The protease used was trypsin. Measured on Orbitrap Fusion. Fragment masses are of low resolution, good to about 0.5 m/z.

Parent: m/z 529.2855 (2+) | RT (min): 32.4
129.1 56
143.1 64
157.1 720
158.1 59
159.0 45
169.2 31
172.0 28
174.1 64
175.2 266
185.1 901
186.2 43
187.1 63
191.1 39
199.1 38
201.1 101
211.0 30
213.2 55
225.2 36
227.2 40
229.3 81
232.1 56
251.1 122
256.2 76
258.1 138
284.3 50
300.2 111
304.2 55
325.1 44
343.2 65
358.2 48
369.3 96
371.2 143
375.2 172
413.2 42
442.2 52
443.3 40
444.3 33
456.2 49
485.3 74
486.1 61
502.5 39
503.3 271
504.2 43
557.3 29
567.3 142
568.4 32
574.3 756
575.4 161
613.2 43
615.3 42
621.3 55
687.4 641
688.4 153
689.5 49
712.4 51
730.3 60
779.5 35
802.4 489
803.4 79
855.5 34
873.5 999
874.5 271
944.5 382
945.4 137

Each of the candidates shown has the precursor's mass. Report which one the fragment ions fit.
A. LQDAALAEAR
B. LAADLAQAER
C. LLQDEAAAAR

The answer is B, LAADLAQAER. Matched b and y ions per candidate: 3 for A, 12 for B and 3 for C.

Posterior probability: 99%
Fragment annotation: 157.1 (a2 or y1-H2O), 175.2 (y1), 185.1 (b2), 256.2 (b3), 304.2 (y2), 343.2 (a4), 358.2 (y3-NH3), 371.2 (b4), 375.2 (y3), 485.3 (y4-H2O), 503.3 (y4), 504.2 (y4 isotope), 557.3 (y5-NH3), 574.3 (y5), 575.4 (y5 isotope), 687.4 (y6), 688.4 (y6 isotope), 802.4 (y7), 803.4 (y7 isotope), 873.5 (y8), 874.5 (y8 isotope), 944.5 (y9), 945.4 (y9 isotope)